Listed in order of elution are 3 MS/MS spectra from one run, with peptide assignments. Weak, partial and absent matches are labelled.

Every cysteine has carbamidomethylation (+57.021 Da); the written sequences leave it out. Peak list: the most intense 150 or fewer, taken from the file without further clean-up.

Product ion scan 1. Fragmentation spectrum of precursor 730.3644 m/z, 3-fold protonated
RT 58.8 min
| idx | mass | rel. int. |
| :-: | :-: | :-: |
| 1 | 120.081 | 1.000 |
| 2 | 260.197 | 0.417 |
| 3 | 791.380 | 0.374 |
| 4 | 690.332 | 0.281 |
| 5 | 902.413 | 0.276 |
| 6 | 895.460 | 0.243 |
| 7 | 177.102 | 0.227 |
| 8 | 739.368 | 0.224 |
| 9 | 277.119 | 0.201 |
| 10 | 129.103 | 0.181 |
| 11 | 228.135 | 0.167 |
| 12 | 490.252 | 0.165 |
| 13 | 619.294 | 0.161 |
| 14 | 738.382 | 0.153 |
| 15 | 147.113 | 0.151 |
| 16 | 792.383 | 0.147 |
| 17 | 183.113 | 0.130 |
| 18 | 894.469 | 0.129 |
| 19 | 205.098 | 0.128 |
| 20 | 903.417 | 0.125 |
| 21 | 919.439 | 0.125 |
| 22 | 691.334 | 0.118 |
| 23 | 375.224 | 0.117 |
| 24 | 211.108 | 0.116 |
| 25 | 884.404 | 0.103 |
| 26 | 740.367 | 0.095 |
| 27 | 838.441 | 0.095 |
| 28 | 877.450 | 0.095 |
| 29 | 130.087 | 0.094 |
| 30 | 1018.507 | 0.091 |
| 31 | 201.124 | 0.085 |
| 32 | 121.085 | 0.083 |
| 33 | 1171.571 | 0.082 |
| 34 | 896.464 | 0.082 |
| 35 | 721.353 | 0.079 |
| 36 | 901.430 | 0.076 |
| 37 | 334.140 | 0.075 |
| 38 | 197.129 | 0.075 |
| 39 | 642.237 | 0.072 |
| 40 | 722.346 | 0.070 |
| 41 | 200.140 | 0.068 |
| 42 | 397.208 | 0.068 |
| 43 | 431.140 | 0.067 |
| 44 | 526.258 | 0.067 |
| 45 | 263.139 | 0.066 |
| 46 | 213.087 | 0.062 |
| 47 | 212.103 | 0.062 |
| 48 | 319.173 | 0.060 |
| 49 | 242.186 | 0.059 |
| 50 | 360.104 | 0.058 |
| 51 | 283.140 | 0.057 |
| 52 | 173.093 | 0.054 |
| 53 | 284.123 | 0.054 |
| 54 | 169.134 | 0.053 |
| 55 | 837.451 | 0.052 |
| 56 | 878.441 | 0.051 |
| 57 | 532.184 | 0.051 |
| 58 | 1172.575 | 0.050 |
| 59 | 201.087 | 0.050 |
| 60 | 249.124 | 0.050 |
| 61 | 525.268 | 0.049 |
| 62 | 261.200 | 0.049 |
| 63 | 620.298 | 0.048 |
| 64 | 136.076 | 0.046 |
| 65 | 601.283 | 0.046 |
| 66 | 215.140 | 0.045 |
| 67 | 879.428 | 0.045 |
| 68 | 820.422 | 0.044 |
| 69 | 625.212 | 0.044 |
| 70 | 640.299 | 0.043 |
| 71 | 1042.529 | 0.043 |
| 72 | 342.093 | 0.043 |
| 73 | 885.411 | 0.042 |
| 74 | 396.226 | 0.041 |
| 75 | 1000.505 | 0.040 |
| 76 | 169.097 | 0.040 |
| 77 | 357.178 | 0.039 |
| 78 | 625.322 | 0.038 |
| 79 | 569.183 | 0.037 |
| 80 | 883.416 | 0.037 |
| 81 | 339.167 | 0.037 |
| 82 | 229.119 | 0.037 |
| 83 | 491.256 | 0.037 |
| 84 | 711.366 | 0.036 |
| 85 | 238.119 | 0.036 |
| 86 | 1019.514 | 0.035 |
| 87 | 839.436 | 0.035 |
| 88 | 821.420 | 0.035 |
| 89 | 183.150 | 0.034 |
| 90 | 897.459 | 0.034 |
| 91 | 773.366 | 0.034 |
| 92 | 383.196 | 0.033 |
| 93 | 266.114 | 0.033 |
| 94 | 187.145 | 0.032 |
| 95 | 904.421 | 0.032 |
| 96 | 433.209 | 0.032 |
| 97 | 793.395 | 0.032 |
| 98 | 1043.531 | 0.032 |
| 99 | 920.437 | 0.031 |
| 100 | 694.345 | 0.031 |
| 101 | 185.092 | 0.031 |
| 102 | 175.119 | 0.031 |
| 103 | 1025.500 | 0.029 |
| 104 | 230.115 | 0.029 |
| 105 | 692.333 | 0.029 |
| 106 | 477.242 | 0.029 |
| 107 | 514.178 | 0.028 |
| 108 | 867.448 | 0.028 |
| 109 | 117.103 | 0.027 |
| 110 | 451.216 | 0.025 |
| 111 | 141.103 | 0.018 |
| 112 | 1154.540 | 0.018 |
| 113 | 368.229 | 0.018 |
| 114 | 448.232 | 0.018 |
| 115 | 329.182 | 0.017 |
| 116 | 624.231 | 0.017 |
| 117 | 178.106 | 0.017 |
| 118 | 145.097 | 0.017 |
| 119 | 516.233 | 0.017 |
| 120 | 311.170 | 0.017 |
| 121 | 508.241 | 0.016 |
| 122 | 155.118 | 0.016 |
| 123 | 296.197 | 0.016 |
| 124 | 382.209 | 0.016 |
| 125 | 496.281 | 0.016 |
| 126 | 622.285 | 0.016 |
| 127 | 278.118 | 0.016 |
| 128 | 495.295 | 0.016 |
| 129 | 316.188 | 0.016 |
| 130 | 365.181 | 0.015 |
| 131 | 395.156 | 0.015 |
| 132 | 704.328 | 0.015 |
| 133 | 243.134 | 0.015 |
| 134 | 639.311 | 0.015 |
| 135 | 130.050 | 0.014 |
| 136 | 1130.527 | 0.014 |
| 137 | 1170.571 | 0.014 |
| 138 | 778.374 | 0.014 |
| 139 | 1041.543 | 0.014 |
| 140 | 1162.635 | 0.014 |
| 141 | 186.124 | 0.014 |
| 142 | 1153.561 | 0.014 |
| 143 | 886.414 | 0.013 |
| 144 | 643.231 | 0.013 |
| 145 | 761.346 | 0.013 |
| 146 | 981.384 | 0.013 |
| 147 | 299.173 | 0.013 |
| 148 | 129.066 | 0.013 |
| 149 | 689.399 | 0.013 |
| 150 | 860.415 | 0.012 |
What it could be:
1. VPAN(deam)LENVGFEVQTAEDDLK [85%]
Fragment ions:
120.08: imm(F)
121.09: imm(F) isotope
129.10: y1-H2O
130.09: y1-NH3
141.10: int. PA-CO
145.10: int. TA-CO
147.11: y1
169.10: int. PA
169.13: a2
173.09: int. TA
177.10: int. GF-CO
178.11: int. GF-CO isotope
197.13: b2
200.14: int. VQ-CO
201.09: int. AE
201.12: int. N(deam)L-CO
205.10: int. GF
212.10: int. QT-H2O
215.14: int. LE-CO
228.14: int. VQ
229.12: int. N(deam)L
230.12: int. QT
242.19: y2-H2O
243.13: int. LE
249.12: int. FE-CO
260.20: y2
261.20: y2 isotope
277.12: int. FE
284.12: int. PAN(deam)
311.17: int. VQT-H2O
329.18: int. VQT
334.14: int. GFE
339.17: int. LEN-H2O
342.09: int. EDD-H2O
357.18: int. LEN
360.10: int. EDD
365.18: b4-H2O
375.22: y3
383.20: b4
397.21: int. PAN(deam)L
431.14: int. AEDD
433.21: int. VGFE
451.22: y8-H2O++
490.25: y4
491.26: y4 isotope
496.28: b5
601.28: y5-H2O
619.29: y5
620.30: y5 isotope
625.32: b6
640.30: int. PAN(deam)LEN
690.33: y6
691.33: y6 isotope
692.33: y6 2nd isotope
711.37: a7
721.35: b7-H2O
739.37: b7
740.37: b7 isotope
773.37: y7-H2O
791.38: y7
792.38: y7 isotope
820.42: b8-H2O
821.42: b8-H2O isotope
877.45: b9-H2O
895.46: b9
896.46: b9 isotope
901.43: y8-H2O
902.41: y8-NH3
903.42: y8-NH3 isotope
904.42: y8-NH3 2nd isotope
919.44: y8
920.44: y8 isotope
1000.51: y9-H2O
1018.51: y9
1019.51: y9 isotope
1025.50: b10-NH3
1042.53: b10
1043.53: b10 isotope
1130.53: y10-NH3
1153.56: b11-H2O
1154.54: b11-NH3
1171.57: b11
1172.58: b11 isotope

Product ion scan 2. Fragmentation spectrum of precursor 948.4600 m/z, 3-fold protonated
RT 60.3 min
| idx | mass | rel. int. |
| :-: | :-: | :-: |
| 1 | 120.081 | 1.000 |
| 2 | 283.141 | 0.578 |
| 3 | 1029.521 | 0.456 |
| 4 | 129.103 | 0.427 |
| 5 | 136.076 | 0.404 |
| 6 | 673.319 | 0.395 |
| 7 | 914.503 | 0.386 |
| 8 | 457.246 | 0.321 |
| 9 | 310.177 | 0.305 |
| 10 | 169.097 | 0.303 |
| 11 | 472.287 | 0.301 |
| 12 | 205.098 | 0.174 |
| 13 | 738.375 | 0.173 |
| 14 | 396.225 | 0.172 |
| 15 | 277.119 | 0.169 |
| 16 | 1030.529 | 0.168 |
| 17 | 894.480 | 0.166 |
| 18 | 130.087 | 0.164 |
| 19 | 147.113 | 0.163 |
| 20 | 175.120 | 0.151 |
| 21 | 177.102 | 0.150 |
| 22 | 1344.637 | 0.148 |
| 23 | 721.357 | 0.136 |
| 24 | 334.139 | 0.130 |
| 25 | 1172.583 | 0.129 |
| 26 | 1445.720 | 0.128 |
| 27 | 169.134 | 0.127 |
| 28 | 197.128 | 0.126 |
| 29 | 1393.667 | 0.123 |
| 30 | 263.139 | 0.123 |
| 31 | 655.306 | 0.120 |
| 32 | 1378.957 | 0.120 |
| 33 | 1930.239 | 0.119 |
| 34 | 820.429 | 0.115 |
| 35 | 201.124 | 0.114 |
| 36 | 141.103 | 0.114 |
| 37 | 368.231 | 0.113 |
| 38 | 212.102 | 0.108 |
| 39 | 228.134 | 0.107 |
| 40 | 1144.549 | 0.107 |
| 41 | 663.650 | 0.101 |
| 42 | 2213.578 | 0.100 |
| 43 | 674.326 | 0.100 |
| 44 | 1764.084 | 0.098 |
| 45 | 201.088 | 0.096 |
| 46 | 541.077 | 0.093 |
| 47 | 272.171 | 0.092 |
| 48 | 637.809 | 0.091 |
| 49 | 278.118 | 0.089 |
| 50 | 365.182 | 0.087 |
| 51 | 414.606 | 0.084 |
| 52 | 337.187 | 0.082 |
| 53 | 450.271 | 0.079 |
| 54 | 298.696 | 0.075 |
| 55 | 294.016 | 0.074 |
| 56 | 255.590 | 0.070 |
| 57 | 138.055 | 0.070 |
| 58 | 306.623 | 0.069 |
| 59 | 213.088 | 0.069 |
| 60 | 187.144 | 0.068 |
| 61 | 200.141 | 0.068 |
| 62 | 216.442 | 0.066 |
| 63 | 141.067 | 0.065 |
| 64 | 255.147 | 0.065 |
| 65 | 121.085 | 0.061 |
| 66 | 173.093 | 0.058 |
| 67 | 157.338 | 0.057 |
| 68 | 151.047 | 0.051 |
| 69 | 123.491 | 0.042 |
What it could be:
1. VPANLENVGFEVQ(deam)TAEDDLKTDFYK [75%]
2. VPANLEN(deam)VGFEVQTAEDDLKTDFYK [10%]
Fragment ions (best match):
120.08: imm(F)
121.09: imm(F) isotope
129.10: y1-H2O
130.09: y1-NH3
136.08: imm(Y)
141.10: int. PA-CO
147.11: y1
169.10: int. PA
169.13: a2
173.09: int. TA
177.10: int. GF-CO
197.13: b2
200.14: int. NL-CO
201.09: int. AE
205.10: int. GF
228.13: int. NL
277.12: int. FE
283.14: int. PAN
310.18: y2
334.14: int. GFE
365.18: b4-NH3
396.23: int. PANL
457.25: y3
655.31: y5-H2O
673.32: y5
674.33: y5 isotope
721.36: b7-NH3
738.38: b7
820.43: b8-NH3
894.48: b9
914.50: y7
1029.52: y8
1030.53: y8 isotope
1144.55: y9
1344.64: y11

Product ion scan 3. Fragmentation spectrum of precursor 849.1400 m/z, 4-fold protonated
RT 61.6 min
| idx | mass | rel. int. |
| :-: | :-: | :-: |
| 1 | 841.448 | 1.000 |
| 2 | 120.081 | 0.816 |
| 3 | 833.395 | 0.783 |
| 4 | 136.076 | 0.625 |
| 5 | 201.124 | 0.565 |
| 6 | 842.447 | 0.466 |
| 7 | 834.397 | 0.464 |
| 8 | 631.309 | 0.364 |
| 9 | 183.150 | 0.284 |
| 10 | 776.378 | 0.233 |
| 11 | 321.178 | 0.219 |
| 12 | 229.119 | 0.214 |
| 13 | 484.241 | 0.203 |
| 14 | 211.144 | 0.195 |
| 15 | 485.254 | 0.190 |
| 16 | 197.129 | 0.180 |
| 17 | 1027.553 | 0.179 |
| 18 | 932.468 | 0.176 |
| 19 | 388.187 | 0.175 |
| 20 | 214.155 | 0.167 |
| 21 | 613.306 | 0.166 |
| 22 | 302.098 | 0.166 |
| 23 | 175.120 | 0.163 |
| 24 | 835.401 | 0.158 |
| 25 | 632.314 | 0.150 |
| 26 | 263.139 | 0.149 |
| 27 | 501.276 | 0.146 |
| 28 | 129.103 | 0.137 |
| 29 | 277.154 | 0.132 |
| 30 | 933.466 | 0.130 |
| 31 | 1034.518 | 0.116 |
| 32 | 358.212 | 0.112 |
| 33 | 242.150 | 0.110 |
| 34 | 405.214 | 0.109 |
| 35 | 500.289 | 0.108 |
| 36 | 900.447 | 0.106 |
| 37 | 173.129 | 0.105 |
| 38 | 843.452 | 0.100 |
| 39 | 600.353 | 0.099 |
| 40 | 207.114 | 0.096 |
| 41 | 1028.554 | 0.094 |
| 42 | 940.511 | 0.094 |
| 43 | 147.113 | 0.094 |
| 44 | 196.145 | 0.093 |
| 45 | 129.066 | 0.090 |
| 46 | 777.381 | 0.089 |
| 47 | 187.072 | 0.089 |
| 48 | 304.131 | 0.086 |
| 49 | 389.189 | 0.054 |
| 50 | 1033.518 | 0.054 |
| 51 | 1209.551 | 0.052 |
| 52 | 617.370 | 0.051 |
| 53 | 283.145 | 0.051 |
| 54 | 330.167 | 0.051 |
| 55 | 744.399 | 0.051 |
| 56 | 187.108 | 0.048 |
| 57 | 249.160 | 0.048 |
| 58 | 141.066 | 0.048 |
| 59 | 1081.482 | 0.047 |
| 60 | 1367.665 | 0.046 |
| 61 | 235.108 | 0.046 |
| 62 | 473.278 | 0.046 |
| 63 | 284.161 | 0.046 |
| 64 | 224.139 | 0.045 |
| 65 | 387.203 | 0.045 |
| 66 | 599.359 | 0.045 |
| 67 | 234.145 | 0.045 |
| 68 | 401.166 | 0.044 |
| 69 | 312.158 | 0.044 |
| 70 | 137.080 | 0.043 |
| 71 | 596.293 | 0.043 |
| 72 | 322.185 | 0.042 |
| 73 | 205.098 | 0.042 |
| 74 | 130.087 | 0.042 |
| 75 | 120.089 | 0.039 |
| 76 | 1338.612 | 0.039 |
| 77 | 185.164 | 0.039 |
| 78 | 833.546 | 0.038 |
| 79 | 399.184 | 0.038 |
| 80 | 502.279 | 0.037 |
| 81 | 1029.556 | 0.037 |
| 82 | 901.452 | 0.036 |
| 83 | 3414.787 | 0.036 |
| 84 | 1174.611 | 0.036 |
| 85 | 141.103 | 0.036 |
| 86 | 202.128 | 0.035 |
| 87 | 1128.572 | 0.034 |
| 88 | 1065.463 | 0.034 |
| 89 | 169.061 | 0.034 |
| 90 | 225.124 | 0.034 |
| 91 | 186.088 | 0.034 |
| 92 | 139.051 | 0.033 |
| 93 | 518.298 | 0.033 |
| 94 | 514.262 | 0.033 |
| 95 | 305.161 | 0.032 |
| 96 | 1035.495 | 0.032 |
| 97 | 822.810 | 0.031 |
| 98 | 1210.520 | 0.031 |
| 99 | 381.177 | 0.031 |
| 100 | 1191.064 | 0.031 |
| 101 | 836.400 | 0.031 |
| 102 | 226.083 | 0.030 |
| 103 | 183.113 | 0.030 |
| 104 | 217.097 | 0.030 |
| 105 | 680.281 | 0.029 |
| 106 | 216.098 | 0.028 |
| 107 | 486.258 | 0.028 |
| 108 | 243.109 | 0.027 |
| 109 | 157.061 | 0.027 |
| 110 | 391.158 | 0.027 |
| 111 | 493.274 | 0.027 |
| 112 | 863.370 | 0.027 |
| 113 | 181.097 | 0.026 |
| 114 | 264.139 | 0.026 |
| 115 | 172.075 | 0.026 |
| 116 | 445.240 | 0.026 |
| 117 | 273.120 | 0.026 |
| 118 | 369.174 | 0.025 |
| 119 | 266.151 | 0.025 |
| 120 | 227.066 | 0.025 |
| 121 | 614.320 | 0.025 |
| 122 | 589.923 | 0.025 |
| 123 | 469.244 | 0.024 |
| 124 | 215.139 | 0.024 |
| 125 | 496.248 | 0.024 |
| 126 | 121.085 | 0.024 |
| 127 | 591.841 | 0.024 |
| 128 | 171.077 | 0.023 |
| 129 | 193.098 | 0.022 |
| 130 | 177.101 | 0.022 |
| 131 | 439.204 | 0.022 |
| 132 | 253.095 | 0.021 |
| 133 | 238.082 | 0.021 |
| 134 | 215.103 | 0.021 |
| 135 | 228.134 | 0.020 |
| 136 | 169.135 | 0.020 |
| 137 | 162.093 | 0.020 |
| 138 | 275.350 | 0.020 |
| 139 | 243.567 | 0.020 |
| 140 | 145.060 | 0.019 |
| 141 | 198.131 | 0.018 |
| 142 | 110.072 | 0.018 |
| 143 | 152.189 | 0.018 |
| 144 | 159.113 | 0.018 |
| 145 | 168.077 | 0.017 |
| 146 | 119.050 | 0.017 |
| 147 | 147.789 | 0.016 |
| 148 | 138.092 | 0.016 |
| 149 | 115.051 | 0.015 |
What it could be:
1. DLTSLGHNENQQ(deam)GSFSSQGGSSFSVPIFYSSK [50%]
2. DLTSLGHNENQQGSFSSQ(deam)GGSSFSVPIFYSSK [20%]
3. DLTSLGHNENQQGSFSSQGGSSFSVPIFYSSK as its M+1 isotope [10%]
4. DLTSLGHNENQ(deam)QGSFSSQGGSSFSVPIFYSSK [5%]
Fragment ions (best match):
110.07: imm(H)
115.05: int. GG
120.08: imm(F)
121.09: imm(F) isotope
129.10: y1-H2O
130.09: y1-NH3
136.08: imm(Y)
137.08: imm(Y) isotope
145.06: int. GS
147.11: y1
159.11: int. SV-CO
169.14: int. VP-CO
183.15: int. PI-CO
186.09: int. QG
187.07: int. Q(deam)G
187.11: int. SV
197.13: int. VP
198.13: int. VP isotope
201.12: a2
202.13: a2 isotope
207.11: int. SF-CO
211.14: int. PI
215.14: int. LT
216.10: int. SQ
217.10: int. SF-H2O
229.12: b2
234.15: y2
235.11: int. SF
243.11: int. NQ
266.15: int. SVP-H2O
273.12: int. SQG
284.16: int. SVP
312.16: b3-H2O
321.18: y3
322.19: y3 isotope
330.17: b3
358.21: int. PIF
399.18: b4-H2O
484.24: y4
631.31: y5
632.31: y5 isotope
744.40: y6
841.45: y7
842.45: y7 isotope
843.45: y7 2nd isotope
940.51: y8
1027.55: y9
1028.55: y9 isotope
1029.56: y9 2nd isotope
1174.61: y10
1209.55: b11

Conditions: The sample analysed here came from Homo sapiens. The digest was prepared with trypsin. Peptides were fragmented with HCD.